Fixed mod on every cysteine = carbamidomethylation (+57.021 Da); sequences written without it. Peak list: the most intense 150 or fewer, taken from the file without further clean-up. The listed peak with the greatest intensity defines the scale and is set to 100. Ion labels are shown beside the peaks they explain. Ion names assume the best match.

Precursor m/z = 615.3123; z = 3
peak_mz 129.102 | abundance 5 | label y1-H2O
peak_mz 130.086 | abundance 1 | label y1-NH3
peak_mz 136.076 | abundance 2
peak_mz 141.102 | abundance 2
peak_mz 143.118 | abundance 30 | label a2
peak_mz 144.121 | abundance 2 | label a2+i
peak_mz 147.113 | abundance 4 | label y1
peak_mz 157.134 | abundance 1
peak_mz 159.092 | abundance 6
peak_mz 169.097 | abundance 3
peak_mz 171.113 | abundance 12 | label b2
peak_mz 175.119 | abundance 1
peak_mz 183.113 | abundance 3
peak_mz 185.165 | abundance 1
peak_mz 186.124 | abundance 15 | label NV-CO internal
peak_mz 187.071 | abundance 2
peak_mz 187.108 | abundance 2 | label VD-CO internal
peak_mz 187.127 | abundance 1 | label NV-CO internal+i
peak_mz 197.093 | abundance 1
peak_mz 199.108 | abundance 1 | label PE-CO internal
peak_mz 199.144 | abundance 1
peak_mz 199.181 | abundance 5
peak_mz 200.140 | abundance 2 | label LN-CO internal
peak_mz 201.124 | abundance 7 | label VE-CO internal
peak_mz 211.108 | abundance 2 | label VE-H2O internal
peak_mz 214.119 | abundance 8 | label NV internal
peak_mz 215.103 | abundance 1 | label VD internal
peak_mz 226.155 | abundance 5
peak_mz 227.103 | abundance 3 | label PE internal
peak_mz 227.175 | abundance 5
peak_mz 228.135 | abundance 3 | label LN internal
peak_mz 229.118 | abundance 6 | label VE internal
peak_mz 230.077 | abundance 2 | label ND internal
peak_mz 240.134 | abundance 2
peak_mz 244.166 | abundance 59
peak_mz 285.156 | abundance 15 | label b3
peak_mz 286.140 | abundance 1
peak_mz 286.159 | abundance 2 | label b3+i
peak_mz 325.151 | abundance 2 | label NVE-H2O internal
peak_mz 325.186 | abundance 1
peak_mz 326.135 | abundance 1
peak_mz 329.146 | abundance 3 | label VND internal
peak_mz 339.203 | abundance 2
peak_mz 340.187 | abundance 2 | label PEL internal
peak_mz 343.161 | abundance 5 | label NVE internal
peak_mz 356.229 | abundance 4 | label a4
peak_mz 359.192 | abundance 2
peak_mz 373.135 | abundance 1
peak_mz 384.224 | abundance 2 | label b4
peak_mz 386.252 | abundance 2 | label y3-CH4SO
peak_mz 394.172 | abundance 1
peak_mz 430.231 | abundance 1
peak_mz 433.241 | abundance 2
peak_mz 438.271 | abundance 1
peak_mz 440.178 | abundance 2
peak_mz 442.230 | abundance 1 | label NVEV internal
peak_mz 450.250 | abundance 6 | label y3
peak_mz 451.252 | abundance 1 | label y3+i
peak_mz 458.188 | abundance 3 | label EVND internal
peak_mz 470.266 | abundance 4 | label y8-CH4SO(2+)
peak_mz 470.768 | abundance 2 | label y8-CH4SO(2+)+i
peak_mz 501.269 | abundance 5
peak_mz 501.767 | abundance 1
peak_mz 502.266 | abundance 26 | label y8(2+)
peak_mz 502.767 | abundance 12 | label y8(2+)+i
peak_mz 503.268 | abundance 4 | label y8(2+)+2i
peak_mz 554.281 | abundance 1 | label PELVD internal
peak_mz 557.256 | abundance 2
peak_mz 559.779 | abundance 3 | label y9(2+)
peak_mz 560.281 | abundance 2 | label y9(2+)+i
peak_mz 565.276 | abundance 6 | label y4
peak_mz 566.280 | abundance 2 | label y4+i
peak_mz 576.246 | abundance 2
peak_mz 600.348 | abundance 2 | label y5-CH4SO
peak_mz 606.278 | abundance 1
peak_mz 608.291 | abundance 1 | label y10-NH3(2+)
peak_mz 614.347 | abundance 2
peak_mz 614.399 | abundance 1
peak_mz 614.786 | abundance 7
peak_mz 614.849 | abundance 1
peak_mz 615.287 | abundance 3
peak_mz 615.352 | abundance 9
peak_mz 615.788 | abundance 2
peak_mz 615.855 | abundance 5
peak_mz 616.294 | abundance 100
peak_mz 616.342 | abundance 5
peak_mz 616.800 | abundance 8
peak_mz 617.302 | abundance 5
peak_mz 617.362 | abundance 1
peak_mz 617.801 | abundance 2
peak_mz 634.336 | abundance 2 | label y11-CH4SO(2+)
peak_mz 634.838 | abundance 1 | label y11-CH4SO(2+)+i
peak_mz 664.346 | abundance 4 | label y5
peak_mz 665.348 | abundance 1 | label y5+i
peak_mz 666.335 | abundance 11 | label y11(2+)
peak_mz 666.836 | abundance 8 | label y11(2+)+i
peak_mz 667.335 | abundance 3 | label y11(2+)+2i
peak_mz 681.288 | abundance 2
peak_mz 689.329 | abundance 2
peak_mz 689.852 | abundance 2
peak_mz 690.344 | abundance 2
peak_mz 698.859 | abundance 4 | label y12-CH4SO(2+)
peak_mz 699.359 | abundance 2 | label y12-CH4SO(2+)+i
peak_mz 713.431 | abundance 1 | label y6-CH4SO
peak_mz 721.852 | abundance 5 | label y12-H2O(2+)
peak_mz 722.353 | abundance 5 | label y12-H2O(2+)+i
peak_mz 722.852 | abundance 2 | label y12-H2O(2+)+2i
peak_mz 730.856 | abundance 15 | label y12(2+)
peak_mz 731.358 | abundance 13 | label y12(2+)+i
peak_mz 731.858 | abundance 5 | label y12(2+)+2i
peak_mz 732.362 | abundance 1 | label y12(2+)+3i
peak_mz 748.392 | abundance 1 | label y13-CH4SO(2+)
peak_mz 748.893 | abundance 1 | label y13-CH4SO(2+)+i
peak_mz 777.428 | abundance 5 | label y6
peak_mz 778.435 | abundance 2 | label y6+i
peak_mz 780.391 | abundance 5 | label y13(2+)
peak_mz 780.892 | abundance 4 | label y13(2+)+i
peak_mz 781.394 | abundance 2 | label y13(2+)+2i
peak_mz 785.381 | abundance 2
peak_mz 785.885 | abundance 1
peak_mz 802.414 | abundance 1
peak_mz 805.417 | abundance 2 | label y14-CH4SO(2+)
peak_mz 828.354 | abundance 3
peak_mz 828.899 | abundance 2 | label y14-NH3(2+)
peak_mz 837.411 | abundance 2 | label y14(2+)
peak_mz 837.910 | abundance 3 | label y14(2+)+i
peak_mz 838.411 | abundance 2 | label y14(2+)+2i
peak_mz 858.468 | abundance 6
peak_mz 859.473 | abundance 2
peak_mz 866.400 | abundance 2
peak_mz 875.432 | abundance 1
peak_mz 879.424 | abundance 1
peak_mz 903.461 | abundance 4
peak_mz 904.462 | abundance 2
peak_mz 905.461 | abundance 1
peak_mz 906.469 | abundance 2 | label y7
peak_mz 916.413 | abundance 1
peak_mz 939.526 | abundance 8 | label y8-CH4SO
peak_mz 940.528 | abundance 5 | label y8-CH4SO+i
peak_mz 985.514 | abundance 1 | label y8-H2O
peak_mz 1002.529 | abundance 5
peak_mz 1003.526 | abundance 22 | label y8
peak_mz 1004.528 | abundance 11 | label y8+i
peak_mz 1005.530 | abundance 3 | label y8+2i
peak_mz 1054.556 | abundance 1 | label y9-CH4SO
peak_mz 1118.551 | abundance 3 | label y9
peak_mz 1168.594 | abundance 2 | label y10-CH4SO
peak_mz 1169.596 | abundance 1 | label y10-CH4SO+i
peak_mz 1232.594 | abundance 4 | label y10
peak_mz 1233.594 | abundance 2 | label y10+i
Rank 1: GLNVEVNDPELVDM[Oxidation]RK
P(correct): 0.99
Mods: oxidation on M14
Calculated mass: 1842.9146 Da
Mass error: +0.3 ppm
Intensity explained: 56%
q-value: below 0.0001
Source protein: NAD-reducing hydrogenase HoxS subunit gamma (hoxU, P22318)
Organism: Cupriavidus necator
Neutral mass: 1842.915 Da

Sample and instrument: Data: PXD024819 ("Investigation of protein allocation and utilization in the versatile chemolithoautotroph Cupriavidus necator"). The sample derives from Cupriavidus necator H16. Digestion was done with trypsin. Mass spectrometer Q Exactive HF, fragmentation HCD.